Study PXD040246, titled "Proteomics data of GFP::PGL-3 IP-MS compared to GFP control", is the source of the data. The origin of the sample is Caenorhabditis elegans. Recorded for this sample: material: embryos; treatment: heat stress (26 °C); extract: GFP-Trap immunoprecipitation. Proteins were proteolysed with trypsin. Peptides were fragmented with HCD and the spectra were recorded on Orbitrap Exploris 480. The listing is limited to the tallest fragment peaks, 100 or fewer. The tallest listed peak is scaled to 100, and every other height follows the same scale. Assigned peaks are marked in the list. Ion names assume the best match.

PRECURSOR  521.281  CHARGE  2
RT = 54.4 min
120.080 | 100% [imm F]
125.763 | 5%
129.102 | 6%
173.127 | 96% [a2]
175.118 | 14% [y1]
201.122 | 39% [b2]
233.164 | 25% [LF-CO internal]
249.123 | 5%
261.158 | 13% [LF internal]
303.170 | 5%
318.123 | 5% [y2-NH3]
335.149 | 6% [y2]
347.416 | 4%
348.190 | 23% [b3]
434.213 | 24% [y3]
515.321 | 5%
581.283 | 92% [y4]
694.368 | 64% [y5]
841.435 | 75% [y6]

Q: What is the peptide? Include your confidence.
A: {"SLFLFVC(cam)R": 0.99}